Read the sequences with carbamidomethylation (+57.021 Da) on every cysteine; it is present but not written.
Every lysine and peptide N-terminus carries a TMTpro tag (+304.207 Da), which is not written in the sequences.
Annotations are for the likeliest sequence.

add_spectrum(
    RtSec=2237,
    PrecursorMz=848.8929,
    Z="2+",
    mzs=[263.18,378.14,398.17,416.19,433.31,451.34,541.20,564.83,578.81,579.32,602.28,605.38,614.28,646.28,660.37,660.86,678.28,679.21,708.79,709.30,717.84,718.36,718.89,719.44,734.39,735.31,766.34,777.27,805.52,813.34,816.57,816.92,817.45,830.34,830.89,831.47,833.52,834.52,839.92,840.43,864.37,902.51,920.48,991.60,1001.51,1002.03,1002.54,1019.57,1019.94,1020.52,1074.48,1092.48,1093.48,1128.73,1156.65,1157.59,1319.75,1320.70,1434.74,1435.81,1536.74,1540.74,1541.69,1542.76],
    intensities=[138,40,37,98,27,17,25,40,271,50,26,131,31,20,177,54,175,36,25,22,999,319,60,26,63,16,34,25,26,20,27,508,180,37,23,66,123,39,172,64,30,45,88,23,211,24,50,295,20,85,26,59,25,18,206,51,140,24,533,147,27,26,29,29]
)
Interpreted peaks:
263.18  y2
378.14  y3
541.20  y4
678.28  y5
777.27  y6
864.37  y7
1092.48  y9
433.31  b1
605.38  b3
734.39  b4
833.52  b5
920.48  b6
1019.57  b7
1156.65  b8
578.81  b8²⁺
1319.75  b9
1434.74  b10
717.84  b10²⁺
1074.48  y9-H2O
816.57  b5-NH3
902.51  b6-H2O
1001.51  b7-H2O
805.52  a5
991.60  a7
660.37  b9²⁺ or y5-H2O
839.92  prec-H2O²⁺
679.21  y5 iso1
735.31  b4 iso1
834.52  b5 iso1
1093.48  y9 iso1
1157.59  b8 iso1
1320.70  b9 iso1
1435.81  b10 iso1
Putative peptide: QGDEVSVHYDPM(ox), 99%
Calculated mass: 1695.7735 Da; Matched intensity: 68%; Backbone bonds with an ion: 9 of 11; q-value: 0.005; From protein: Methylcrotonoyl-CoA carboxylase subunit alpha, mitochondrial (MCCC1, Q96RQ3); Residues: 422-433; Species: Homo sapiens; Observed mass: 1695.771 Da; Peptide ends: one end was not made by the enzyme; Residues the ladder does not order: G2-D3, P11-M12

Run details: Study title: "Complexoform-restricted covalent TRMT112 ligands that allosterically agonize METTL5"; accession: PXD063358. Sample source (organism): Homo sapiens. Conditions of this sample: strain: Ramos; material: cells; extract: streptavidin enrichment of probe-labelled proteins (protein-directed ABPP); method: TMT multiplex, MS3, Orbitrap; multiplexed conditions: DMSO or competitors FWG-1A, FWG-1B, FWG-2A, FWG-2B (50 µM, 3 h) followed by alkyne probes FWG-3A, FWG-3B, FWG-4A, FWG-4B (10 µM, 1 h); fraction: 03. Proteins were digested with trypsin. The fragmentation method was CID. Expect fragment mass errors of up to 0.5 m/z.